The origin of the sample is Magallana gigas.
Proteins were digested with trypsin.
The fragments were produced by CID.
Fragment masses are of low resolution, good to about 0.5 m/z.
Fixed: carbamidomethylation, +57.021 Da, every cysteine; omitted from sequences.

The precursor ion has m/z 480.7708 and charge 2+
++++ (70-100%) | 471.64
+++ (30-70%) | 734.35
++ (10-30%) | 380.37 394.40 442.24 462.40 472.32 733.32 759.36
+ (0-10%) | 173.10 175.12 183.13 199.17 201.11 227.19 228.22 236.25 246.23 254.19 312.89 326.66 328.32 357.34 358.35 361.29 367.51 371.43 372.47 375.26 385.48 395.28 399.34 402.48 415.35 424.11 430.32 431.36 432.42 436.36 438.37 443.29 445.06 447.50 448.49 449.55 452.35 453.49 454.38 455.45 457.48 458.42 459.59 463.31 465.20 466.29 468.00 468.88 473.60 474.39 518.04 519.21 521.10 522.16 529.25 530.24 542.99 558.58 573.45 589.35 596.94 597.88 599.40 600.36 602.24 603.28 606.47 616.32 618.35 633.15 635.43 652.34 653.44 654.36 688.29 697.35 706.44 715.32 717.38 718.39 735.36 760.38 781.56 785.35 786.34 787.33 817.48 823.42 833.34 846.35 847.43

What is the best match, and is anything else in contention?
1. LLTNSADVK, probability 0.99

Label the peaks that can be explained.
{"a2": 199.17, "b2": 227.19, "y2": 246.23, "b4": 442.24, "b4 M+1": 443.29, "precursor-H2O^2": 471.64, "b7-H2O": 697.35, "b7": 715.32, "y7-NH3": 717.38, "y7-NH3 M+1": 718.39, "y7": 734.35, "y7 M+1": 735.36}

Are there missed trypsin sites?
None were missed.

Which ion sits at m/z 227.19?
The ion b2 accounts for m/z 227.19: the first 2 residues (LL), charge 1+.

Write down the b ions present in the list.
b2, b4 and b7.